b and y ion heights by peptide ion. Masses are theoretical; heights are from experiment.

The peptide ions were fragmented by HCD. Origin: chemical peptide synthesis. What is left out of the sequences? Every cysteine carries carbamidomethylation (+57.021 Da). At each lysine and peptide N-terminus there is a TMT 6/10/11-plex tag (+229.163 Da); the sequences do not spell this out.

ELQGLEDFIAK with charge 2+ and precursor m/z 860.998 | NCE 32
[
    359.213 : 969 = b(1)
    376.276 : 819 = y(1)
    447.313 : 909 = y(2)
    472.297 : 689 = b(2)
    560.397 : 290 = y(3)
    600.355 : 749 = b(3)
    657.377 : 300 = b(4)
    681.895 : 10 = y(10)++
    707.465 : 999 = y(4)
    770.461 : 340 = b(5)
    822.492 : 340 = y(5)
    899.504 : 290 = b(6)
    951.535 : 290 = y(6)
    1014.531 : 759 = b(7)
    1064.619 : 100 = y(7)
    1121.640 : 420 = y(8)
    1161.599 : 250 = b(8)
    1249.699 : 150 = y(9)
    1274.683 : 230 = b(9)
    1345.720 : 160 = b(10)
    1362.783 : 200 = y(10)
]

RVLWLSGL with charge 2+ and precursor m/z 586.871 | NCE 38
[
    132.102 : 569 = y(1)
    189.123 : 769 = y(2)
    276.155 : 420 = y(3)
    386.271 : 220 = b(1)
    389.239 : 70 = y(4)
    392.755 : 999 = b(4)++
    449.297 : 919 = b(5)++
    485.340 : 80 = b(2)
    492.813 : 859 = b(6)++
    521.324 : 599 = b(7)++
    575.319 : 30 = y(5)
    598.424 : 290 = b(3)
    784.503 : 500 = b(4)
    897.587 : 250 = b(5)
    984.619 : 80 = b(6)
    1041.641 : 90 = b(7)
]

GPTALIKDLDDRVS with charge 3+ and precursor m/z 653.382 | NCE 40
[
    106.050 : 20 = y(1)
    205.118 : 40 = y(2)
    287.192 : 260 = b(1)
    361.219 : 549 = y(3)
    476.246 : 999 = y(4)
    485.292 : 90 = b(3)
    556.329 : 340 = b(4)
    570.381 : 150 = b(7)++
    588.825 : 30 = y(8)++
    627.895 : 509 = b(8)++
    669.413 : 290 = b(5)
    684.437 : 120 = b(9)++
    704.357 : 310 = y(6)
    741.950 : 509 = b(10)++
    782.497 : 110 = b(6)
    799.464 : 320 = b(11)++
    819.384 : 60 = y(7)
    836.478 : 90 = y(13)++
    1176.642 : 40 = y(8)
]

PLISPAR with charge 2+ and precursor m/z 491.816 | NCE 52
[
    175.119 : 999 = y(1)
    246.156 : 40 = y(2)
    327.223 : 50 = b(1)
    343.209 : 170 = y(3)
    430.241 : 100 = y(4)
    440.307 : 709 = b(2)
    543.325 : 60 = y(5)
    553.391 : 240 = b(3)
    640.423 : 120 = b(4)
    656.409 : 40 = y(6)
]

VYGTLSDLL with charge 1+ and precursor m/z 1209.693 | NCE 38
[
    245.186 : 10 = y(2)
    329.239 : 999 = b(1)
    492.302 : 440 = b(2)
    549.323 : 460 = b(3)
    650.371 : 609 = b(4)
    763.455 : 180 = b(5)
    850.487 : 100 = b(6)
    965.514 : 509 = b(7)
    1078.598 : 40 = b(8)
]

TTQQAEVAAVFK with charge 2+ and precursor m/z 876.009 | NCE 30
[
    331.218 : 460 = b(1)
    376.276 : 769 = y(1)
    432.266 : 310 = b(2)
    523.344 : 999 = y(2)
    532.321 : 120 = y(8)++
    560.324 : 440 = b(3)
    622.413 : 470 = y(3)
    660.380 : 130 = y(10)++
    688.383 : 490 = b(4)
    693.450 : 549 = y(4)
    759.420 : 460 = b(5)
    764.487 : 689 = y(5)
    863.555 : 440 = y(6)
    888.462 : 719 = b(6)
    987.531 : 430 = b(7)
    992.598 : 300 = y(7)
    1058.568 : 440 = b(8)
    1063.635 : 430 = y(8)
    1129.605 : 420 = b(9)
    1191.693 : 220 = y(9)
    1228.673 : 410 = b(10)
    1319.752 : 160 = y(10)
    1375.742 : 170 = b(11)
    1420.800 : 150 = y(11)
]

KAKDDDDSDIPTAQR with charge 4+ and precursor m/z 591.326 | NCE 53
[
    175.119 : 969 = y(1)
    286.661 : 70 = y(5)++
    294.218 : 70 = b(1)++
    303.178 : 130 = y(2)
    329.736 : 40 = b(2)++
    339.246 : 40 = b(3)+++
    374.215 : 360 = y(3)
    377.588 : 160 = b(4)+++
    415.931 : 170 = b(5)+++
    454.273 : 90 = b(6)+++
    475.262 : 719 = y(4)
    492.615 : 170 = b(7)+++
    559.968 : 110 = b(9)+++
    565.879 : 70 = b(4)++
    572.315 : 999 = y(5)
    587.428 : 160 = b(1)
    623.392 : 50 = b(5)++
    658.465 : 50 = b(2)
    680.906 : 30 = b(6)++
    685.399 : 310 = y(6)
    738.419 : 130 = b(7)++
    839.449 : 40 = b(9)++
    887.458 : 40 = y(8)
]

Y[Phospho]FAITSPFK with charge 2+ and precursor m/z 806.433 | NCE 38
[
    376.276 : 639 = y(1)
    473.200 : 589 = b(1)
    523.344 : 110 = y(2)
    620.268 : 390 = b(2)
    620.397 : 999 = y(3)
    691.305 : 749 = b(3)
    707.429 : 539 = y(4)
    804.389 : 549 = b(4)
    808.477 : 609 = y(5)
    905.437 : 200 = b(5)
    921.561 : 170 = y(6)
    992.598 : 170 = y(7)
    1139.666 : 150 = y(8)
    1236.590 : 70 = b(8)
]

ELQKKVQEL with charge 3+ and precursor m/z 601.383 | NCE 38
[
    132.102 : 136 = y(1)
    359.213 : 999 = b(1)
    389.203 : 114 = y(3)
    479.310 : 250 = b(4)++
    600.355 : 363 = b(3)
    657.939 : 341 = b(5)++
    665.927 : 454 = y(7)++
    707.473 : 182 = b(6)++
    722.469 : 818 = y(8)++
    771.503 : 91 = b(7)++
    845.529 : 295 = y(5)
    957.613 : 68 = b(4)
]

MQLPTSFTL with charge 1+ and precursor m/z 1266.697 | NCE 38
[
    233.150 : 20 = y(2)
    361.211 : 420 = b(1)
    489.269 : 999 = b(2)
    602.353 : 270 = b(3)
    665.350 : 20 = y(6)
    699.406 : 20 = b(4)
    800.454 : 30 = b(5)
    887.486 : 20 = b(6)
]

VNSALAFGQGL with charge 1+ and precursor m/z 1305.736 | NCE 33
[
    329.239 : 200 = b(1)
    374.203 : 10 = y(4)
    443.282 : 170 = b(2)
    521.272 : 30 = y(5)
    530.314 : 260 = b(3)
    592.309 : 20 = y(6)
    601.351 : 689 = b(4)
    705.393 : 10 = y(7)
    714.435 : 959 = b(5)
    785.472 : 999 = b(6)
    932.540 : 430 = b(7)
    989.562 : 180 = b(8)
    1117.620 : 200 = b(9)
    1174.642 : 70 = b(10)
]

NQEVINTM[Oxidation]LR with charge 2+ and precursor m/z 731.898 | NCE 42
[
    175.119 : 699 = y(1)
    288.203 : 140 = y(2)
    344.213 : 310 = b(1)
    472.272 : 290 = b(2)
    560.295 : 40 = y(9)++
    601.314 : 889 = b(3)
    700.383 : 999 = b(4)
    813.467 : 410 = b(5)
    927.510 : 300 = b(6)
    1028.557 : 80 = b(7)
]

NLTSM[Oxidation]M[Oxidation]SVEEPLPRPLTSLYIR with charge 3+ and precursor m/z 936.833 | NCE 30
[
    175.119 : 240 = y(1)
    344.213 : 150 = b(1)
    457.297 : 140 = b(2)
    558.345 : 110 = b(3)
    608.364 : 60 = y(10)++
    645.377 : 50 = b(4)
    713.432 : 999 = y(12)++
    777.954 : 480 = y(13)++
    792.412 : 30 = b(5)
    842.475 : 40 = y(14)++
    935.525 : 60 = y(16)++
    962.567 : 110 = y(8)
    1026.480 : 30 = b(7)
    1082.561 : 30 = y(18)++
    1126.077 : 50 = y(19)++
    1176.601 : 50 = y(20)++
    1179.616 : 30 = b(19)++
    1233.143 : 40 = y(21)++
    1254.591 : 80 = b(9)
    1261.148 : 30 = b(20)++
    1317.690 : 60 = b(21)++
    1383.633 : 120 = b(10)
]